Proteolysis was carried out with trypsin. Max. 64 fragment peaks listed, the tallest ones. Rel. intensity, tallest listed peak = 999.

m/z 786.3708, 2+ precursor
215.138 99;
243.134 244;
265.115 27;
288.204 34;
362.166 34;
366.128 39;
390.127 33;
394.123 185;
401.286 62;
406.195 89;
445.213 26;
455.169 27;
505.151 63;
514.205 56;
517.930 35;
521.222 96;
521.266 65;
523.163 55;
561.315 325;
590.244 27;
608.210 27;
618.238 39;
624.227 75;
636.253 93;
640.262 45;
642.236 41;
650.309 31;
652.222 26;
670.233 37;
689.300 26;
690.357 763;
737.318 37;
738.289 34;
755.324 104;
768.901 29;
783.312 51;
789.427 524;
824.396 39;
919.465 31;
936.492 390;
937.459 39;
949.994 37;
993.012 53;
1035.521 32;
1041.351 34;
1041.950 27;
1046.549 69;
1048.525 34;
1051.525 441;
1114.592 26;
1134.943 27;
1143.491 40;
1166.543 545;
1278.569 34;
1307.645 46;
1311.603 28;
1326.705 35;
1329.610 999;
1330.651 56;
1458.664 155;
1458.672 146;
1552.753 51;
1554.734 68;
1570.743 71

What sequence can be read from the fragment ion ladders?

Neutral precursor mass: 1570.727 Da, from m/z 786.3708 at charge 2+.

y-ion ladder, read starting at the C-terminus, from H2O plus a proton (19.018):
y2 288.204: +269.186 = a gap that fits L/I + R (order open)
y3 401.286: +113.082 = L/I
y4 561.315: +160.029 = C(+57.02)
y5 690.357: +129.042 = E
y6 789.427: +99.070 = V
y7 936.492: +147.065 = F
y8 1051.525: +115.033 = D
y9 1166.543: +115.018 = D
y10 1329.610: +163.067 = Y
y11 1458.664: +129.054 = E
The gap from the last y ion to the whole peptide (MH+) is 113.07, which corresponds to L/I

b series, read from the N-terminus, beginning at a proton (1.007):
b2 243.134: +242.127 = a gap that fits E + L/I, or K + N (order open)
b3 406.195: +163.061 = Y
b4 521.222: +115.027 = D
b5 636.253: +115.031 = D
b6 783.312: +147.059 = F

Putting the steps together: LEYDDFVEC[Carbamidomethyl]L[gap 269.186]. This is not a full sequence. Each L may be isoleucine.

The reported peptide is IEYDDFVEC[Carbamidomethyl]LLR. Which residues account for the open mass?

269.186 = LR (calculated 269.185)
The peptide's calculated mass is 1570.734 Da.

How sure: 99%
Ions assigned:
  1329.61 y10+
  690.36 y5+
  1166.54 y9+
  789.43 y6+
  1051.53 y8+
  936.49 y7+
  561.32 y4+
  243.13 b2+
  394.12 internal YDD
  1458.66 y11+
  755.32 a6+
  215.14 a2+
  521.22 b4+
  636.25 b5+
  406.20 b3+
  401.29 y3+
  523.16 internal EYDD
  783.31 b6+
  618.24 b5-H2O+
  288.20 y2+
  919.47 y7-NH3+
  1311.60 y10-H2O+